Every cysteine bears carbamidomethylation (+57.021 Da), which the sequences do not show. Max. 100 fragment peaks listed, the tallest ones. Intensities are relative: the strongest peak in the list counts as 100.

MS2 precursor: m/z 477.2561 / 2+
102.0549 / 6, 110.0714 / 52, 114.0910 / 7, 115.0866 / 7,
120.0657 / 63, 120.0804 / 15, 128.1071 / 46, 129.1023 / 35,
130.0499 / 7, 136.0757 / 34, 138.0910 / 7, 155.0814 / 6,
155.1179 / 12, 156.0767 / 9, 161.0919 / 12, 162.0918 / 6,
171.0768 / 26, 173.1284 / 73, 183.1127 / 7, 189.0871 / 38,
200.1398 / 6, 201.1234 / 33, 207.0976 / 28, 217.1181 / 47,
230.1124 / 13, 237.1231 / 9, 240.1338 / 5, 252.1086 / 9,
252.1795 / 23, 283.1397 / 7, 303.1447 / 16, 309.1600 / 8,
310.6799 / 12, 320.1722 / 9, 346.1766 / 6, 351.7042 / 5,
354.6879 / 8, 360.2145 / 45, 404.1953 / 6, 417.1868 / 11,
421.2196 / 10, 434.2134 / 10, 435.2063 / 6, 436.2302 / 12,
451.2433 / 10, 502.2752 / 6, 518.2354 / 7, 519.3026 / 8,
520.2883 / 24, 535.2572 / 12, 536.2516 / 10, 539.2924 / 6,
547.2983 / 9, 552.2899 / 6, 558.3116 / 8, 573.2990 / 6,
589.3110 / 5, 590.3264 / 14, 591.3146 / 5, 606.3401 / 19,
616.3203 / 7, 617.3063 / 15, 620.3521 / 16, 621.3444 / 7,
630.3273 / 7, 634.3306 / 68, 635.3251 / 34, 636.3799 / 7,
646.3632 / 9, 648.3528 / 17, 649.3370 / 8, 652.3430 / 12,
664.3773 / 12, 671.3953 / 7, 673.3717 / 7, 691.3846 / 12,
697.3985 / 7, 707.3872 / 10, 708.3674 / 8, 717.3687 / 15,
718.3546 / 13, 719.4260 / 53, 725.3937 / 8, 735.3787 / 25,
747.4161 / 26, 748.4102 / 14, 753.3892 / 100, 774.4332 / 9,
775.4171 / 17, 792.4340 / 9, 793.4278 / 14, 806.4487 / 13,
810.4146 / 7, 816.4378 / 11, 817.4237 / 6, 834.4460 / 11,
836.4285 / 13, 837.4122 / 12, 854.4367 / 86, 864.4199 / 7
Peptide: VTYRNLST
How sure: confident, 99%
Intensity explained: 46%
Bond coverage: 7 of 7
Measured neutral mass: 952.498 Da
Stretches of unproven order: none
Peaks accounted for:
ion	m/z
y1	120.0657
y2	207.0976
y5	590.3264
y6	753.3892
y7	854.4367
b2	201.1234
b4	520.2883
b5	634.3306
b6	747.4161
b7	834.4460
y1-H2O	102.0549
y2-H2O	189.0871
y5-NH3	573.2990
y6-H2O	735.3787
y7-H2O	836.4285
y7-NH3	837.4122
b2-H2O	183.1127
b3-H2O	346.1766
b4-H2O	502.2752
b5-H2O	616.3203
b5-NH3	617.3063
b7-H2O	816.4378
b7-NH3	817.4237
a2	173.1284
a5	606.3401
a7	806.4487
internal-YR	320.1722
internal-TYR	421.2196
internal-YRN	434.2134
internal-YRNL	547.2983
immonium Y	136.0757

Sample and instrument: The spectra were recorded with HCD fragmentation. Source: synthetic peptides.